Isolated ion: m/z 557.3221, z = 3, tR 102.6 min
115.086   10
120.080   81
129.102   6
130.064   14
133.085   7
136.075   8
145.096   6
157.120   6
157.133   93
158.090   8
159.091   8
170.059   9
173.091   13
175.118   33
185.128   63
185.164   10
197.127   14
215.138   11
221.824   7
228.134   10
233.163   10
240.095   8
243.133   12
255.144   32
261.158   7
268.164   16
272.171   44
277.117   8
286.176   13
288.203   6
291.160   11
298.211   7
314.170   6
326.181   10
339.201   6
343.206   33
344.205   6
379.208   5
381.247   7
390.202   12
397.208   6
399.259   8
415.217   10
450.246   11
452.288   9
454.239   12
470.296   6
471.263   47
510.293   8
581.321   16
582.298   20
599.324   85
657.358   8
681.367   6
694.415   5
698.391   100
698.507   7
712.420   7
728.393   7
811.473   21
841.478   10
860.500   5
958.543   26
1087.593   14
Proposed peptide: ALLTALEFIVQQAPR
P(correct): 99%
Mods: none | Elemental formula: C77H128N20O21 | Monoisotopic mass: 1668.9563 Da | Mass error: -7.1 ppm | Order not fixed by the main ion series: A1-L2
Assignments: [(120.080, "F immonium"), (145.096, "int. TA-CO"), (157.133, "a2"), (158.090, "y1-NH3"), (173.091, "int. TA"), (175.118, "y1"), (185.128, "b2"), (197.127, "int. LT-H2O"), (215.138, "int. LT"), (228.134, "int. VQ"), (233.163, "int. FI-CO"), (243.133, "int. LE"), (255.144, "y2-NH3"), (261.158, "int. FI"), (268.164, "int. LTA-H2O"), (272.171, "y2"), (277.117, "int. EF"), (286.176, "int. LTA"), (298.211, "b3"), (314.170, "int. ALE"), (326.181, "y3-NH3"), (343.206, "y3"), (381.247, "b4-H2O"), (390.202, "int. LEF"), (399.259, "b4"), (415.217, "int. TALE"), (452.288, "b5-H2O"), (454.239, "y4-NH3"), (470.296, "b5"), (471.263, "y4"), (582.298, "y5-NH3"), (599.324, "y5"), (681.367, "y6-NH3"), (694.415, "b7-H2O"), (698.391, "y6"), (712.420, "b7"), (811.473, "y7"), (841.478, "b8-H2O"), (958.543, "y8"), (1087.593, "y9")]

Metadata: Sample source (organism): Nitrospira moscoviensis. Sample conditions: run type: fraction series; strain: M-1; genome: NZ_CP011801.1; material: cells; medium: NOB mineral salts medium with nitrite; setting: membrane bioreactor, steady state; extract: soluble protein fraction, high pH reversed-phase fractionated; fraction: high pH fraction 8. Digestion: trypsin. Instrument of acquisition: Q Exactive.